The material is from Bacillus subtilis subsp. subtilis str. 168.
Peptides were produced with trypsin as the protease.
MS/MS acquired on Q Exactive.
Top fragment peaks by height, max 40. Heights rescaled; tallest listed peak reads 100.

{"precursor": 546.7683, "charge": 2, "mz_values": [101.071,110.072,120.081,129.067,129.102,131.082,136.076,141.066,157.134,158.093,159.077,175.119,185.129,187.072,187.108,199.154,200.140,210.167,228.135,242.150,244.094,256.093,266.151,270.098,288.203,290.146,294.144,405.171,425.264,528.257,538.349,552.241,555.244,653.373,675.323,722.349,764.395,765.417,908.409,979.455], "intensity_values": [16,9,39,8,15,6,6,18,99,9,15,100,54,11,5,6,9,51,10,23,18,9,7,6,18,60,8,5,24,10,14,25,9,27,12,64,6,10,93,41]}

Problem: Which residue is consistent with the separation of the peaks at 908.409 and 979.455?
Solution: The gap amounts to 71.046; the matching residue is alanine (A) at residue mass 71.037.

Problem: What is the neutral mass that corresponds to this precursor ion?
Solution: (m/z − 1.00728) × 2 = 1091.522 Da.

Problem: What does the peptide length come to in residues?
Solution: Number of residues: 10.

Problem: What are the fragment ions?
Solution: y1 +R at 175.119 | y2 +D at 290.146 | y3 +D at 405.171 | y4 +F at 552.241 | y6 +GL at 722.349 | y8 +GE at 908.409 | y9 +A at 979.455 | b2 +LA at 185.129 | b3 +G at 242.150 | y1-NH3 at 158.093 | a2 at 157.134 | int(AG-CO) at 101.071 | int(AG) at 129.067 | int(GE-CO) at 159.077 | int(GE) at 187.072 | int(GEG) at 244.094 | imm(F) at 120.081

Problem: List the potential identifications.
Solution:
- LAGEGLFDDR - 99%

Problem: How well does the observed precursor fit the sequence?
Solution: The expected m/z is 546.7696, making the error -2.5 ppm.

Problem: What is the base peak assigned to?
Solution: Ion: y1. m/z: 175.119. Corresponds to the last residue (R), charge 1+.

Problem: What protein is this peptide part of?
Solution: Exodeoxyribonuclease 7 large subunit (xseA, P54521), residues 120 to 129.

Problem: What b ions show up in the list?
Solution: b2 and b3.